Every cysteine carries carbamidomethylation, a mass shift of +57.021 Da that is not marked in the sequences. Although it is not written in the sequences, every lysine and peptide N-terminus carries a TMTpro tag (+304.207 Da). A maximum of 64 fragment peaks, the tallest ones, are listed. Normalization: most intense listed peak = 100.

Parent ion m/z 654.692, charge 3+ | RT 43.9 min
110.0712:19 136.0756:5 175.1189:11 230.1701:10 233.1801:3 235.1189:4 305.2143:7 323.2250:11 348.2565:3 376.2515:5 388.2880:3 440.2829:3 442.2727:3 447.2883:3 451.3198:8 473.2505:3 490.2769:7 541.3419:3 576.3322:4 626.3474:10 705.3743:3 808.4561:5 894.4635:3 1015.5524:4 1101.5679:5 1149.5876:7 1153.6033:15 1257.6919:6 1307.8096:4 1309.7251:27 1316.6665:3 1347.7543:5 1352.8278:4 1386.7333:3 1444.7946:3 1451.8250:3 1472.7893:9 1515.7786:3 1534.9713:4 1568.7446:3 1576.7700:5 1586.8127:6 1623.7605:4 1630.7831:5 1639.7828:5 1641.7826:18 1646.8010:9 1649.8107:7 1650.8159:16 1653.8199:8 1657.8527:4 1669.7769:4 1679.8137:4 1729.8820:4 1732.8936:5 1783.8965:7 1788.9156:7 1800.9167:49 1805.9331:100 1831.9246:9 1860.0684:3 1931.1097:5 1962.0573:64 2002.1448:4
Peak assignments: 175.1189: y1 +R; 490.2769: y4 +PFA; 1257.6919: y8; 1386.7333: y9 +E; 1515.7786: y10 +E; 1586.8127: y11 +A; 376.2515: b1 +A; 447.2883: b2 +A; 576.3322: b3 +E; 705.3743: b4 +E; 1309.7251: b7 +GKD; 1472.7893: b8 +Y; 473.2505: y4-NH3; 348.2565: a1; 1444.7946: a8; 1962.0573: precursor; 136.0756: immonium Y; 305.2143: intact tag
Best candidate: AAEEGKDYPFAR (very strong, 99%)
Mods: only the fixed ones | Calculated monoisotopic mass: 1961.0504 Da | Share of listed intensity explained: 29% | Backbone bonds with an ion: 7 of 11 | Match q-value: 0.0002 | Species: Rattus norvegicus | Neutral mass: 1961.054 Da

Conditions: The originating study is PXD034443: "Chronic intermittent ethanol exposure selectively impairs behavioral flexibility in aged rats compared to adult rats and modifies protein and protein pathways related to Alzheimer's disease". Organism: Rattus norvegicus. Sample conditions: material: hippocampus; time: young adult (8 weeks old at start); tmt mix: ethanol gavage and water gavage rats; fraction: 22. Enzyme used for proteolysis: trypsin. Instrument used: Q Exactive HF.